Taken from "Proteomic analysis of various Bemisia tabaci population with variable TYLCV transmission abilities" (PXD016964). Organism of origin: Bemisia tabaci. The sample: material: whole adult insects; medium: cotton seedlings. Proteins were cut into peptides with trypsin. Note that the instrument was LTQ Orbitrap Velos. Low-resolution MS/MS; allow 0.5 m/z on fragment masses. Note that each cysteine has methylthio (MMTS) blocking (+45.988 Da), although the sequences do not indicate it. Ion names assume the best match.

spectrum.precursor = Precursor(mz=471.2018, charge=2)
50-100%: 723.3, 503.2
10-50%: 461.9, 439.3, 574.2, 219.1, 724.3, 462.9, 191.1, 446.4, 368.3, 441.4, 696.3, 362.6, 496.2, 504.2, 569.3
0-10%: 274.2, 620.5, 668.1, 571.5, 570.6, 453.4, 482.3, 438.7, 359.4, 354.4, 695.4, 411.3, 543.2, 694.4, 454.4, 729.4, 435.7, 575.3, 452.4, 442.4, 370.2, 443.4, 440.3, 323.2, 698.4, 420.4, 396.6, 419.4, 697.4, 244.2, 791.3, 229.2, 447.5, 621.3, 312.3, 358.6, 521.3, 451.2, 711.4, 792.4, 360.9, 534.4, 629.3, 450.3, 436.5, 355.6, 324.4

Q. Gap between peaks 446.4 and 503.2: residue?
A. It works out to 56.8, which fits glycine (G) (residue mass 57.0).

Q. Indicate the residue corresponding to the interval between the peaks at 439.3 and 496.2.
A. For a gap of 56.9, the match is glycine (G), with residue mass 57.0.

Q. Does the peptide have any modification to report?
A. No, nothing to report.

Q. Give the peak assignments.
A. y2 at 274.2; y4 at 446.4; y5 at 503.2; y6 at 574.2; y7 at 723.3; y7 2+ at 362.6; b2 at 219.1; b3 at 368.3; b4 at 439.3; b5 at 496.2; b7 at 668.1; a2 at 191.1; prec-H2O 2+ at 461.9; b4 M+1 at 440.3; y4 M+1 at 447.5; y5 M+1 at 504.2; y6 M+1 at 575.3; y7 M+1 at 724.3

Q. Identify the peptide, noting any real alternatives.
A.
1) AFCAGGDVR, 99%

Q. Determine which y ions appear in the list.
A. y2, y4, y5, y6 and y7.